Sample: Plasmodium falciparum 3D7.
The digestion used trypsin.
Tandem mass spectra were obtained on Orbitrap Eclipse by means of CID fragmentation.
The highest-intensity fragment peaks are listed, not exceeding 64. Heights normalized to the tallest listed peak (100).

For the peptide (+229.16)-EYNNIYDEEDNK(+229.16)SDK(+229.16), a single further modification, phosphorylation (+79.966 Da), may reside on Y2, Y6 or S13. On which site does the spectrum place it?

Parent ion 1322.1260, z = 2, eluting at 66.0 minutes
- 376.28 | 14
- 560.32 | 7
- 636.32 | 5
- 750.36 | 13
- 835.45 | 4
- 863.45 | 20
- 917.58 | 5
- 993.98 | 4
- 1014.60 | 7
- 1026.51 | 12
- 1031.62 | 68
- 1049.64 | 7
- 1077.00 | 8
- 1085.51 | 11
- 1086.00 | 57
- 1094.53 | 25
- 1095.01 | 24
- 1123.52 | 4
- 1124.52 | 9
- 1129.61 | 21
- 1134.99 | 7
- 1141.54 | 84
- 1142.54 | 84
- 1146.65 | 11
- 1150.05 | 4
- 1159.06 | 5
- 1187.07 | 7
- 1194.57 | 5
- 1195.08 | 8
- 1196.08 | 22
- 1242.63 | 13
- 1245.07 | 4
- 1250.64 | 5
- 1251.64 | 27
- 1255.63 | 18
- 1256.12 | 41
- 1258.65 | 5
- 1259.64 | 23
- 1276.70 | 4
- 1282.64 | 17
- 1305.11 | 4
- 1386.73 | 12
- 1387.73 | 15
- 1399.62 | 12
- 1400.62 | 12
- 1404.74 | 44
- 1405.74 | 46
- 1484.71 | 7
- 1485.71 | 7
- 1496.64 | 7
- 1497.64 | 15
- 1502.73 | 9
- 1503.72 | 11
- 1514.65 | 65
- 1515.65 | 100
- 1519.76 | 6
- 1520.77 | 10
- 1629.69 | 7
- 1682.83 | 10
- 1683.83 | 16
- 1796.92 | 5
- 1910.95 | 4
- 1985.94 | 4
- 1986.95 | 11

Site = S13; peptide = (+229.16)-EYNNIYDEEDNK(+229.16)S(+79.97)DK(+229.16). Looking at y5 at 1129.61, b7 at 1141.54 and b10 at 1514.65, the match is with S13, not with Y6. S13 fits y5 at 1129.61, b7 at 1141.54 and b10 at 1514.65; the alternative, Y2, fails to.

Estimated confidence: firm
Assigned peaks:
ion	m/z
b10 13C	1515.65
b7 13C	1142.54
b7	1141.54
y5-H3PO4	1031.62
b10	1514.65
y8-H3PO4 13C	1405.74
y8-H3PO4	1404.74
y5	1129.61
b5	863.45
y10-H3PO4 13C	1683.83
y1	376.28
b4	750.36
b6	1026.51
b9 13C	1400.62
b9	1399.62
y8 13C	1503.72
y6-H3PO4	1146.65
b14-H3PO4 2+	1085.51
y9-H3PO4 13C	1520.77
y10-H3PO4	1682.83
b7-NH3	1124.52
y8	1502.73
y8-H2O 13C	1485.71
b10-H2O	1496.64
y8-H2O	1484.71
y3-H3PO4	560.32
y9-H3PO4	1519.76
b3	636.32
y4-H3PO4	917.58
a5	835.45
b12	1985.94
b7-H2O	1123.52